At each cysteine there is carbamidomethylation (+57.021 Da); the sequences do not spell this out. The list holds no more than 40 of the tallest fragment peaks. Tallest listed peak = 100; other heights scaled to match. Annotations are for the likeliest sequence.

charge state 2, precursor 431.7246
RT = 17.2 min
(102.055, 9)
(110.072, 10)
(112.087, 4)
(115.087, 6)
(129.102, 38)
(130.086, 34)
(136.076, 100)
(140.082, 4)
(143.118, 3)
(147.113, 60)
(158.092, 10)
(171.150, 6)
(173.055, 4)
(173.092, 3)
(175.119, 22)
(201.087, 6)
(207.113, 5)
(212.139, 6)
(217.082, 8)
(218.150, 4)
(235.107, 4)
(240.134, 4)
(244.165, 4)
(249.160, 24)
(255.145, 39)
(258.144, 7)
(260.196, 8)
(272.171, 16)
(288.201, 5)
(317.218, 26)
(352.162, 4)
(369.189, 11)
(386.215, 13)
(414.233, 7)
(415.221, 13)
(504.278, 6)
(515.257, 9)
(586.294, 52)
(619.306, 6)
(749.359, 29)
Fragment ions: 102.055 is imm(E); 112.087 is imm(R-NH3); 136.076 is imm(Y); 158.092 is y(1)-NH3; 173.092 is int(AE-CO); 175.119 is y(1); 201.087 is int(AE); 207.113 is int(YA-CO); 235.107 is int(YA); 249.160 is a(2); 255.145 is y(2)-NH3; 272.171 is y(2); 369.189 is y(3)-NH3; 386.215 is y(3); 515.257 is y(4); 586.294 is y(5); 749.359 is y(6)
ID: IYAENPR
How sure: 99%
Close rivals: -
Molecular formula: C38H59N11O12
Calculated monoisotopic mass: 861.4345 Da
Matched intensity: 57%
Bonds covered: 6 of 6
Neutral mass: 861.435 Da
Order taken from the database: none

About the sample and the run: The sample derives from Drosophila melanogaster. Recorded for this sample: extract: affinity pull-down. Enzyme used for proteolysis: trypsin. Acquired on Q Exactive with HCD.